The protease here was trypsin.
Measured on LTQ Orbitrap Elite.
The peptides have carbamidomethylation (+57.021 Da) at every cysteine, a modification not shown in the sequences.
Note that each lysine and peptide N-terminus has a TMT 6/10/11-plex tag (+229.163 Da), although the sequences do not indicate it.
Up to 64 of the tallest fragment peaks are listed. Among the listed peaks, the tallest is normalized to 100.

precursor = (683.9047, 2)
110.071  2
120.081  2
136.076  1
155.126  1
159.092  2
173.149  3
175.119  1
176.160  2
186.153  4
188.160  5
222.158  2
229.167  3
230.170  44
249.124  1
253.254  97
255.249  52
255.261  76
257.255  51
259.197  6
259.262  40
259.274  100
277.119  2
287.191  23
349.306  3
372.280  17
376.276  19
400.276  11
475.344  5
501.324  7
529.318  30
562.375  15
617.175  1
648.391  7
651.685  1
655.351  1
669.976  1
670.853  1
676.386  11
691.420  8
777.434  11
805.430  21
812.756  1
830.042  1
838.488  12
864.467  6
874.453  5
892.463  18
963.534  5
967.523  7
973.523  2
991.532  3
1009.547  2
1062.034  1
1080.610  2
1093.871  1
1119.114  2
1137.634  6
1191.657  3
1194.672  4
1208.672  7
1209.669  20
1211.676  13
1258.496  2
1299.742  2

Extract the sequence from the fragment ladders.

The 2+ precursor at m/z 683.9047 corresponds to a neutral mass of 1365.795 Da.

y series, read from the C-terminus, beginning at water plus a proton (19.018):
y1 376.276: +357.258 = K(+229.16)
y2 475.344: +99.068 = V
y3 562.375: +87.031 = S
y4 691.420: +129.045 = E
y5 838.488: +147.068 = F
y6 967.523: +129.035 = E
y7 1080.610: +113.087 = L/I
End of the y ladder to MH+: 286.19 = G with the terminal +229.16

From a start of one proton (1.007), the b ions read from the N-terminal end:
b1 287.191: +286.184 = G with the terminal +229.16
b2 400.276: +113.085 = L/I
b3 529.318: +129.042 = E
b4 676.386: +147.068 = F
b5 805.430: +129.044 = E
b6 892.463: +87.033 = S
b7 991.532: +99.069 = V
(MH+ - H2O) less the final b ion: 357.26 = K(+229.16)

Peptide: GIEFESVK | calculated mass: 1365.791 Da. Telling L from I takes more than these masses.

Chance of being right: 0.99
Assigned peaks:
m/z 120.08: immonium F
m/z 230.17: cleaved tag
m/z 259.20: a1
m/z 287.19: b1
m/z 372.28: a2
m/z 376.28: y1
m/z 400.28: b2
m/z 475.34: y2
m/z 501.32: a3
m/z 529.32: b3
m/z 562.38: y3
m/z 648.39: a4
m/z 676.39: b4
m/z 691.42: y4
m/z 777.43: a5
m/z 805.43: b5
m/z 838.49: y5
m/z 864.47: a6
m/z 874.45: b6-H2O
m/z 892.46: b6
m/z 963.53: a7
m/z 967.52: y6
m/z 973.52: b7-H2O
m/z 991.53: b7
m/z 1080.61: y7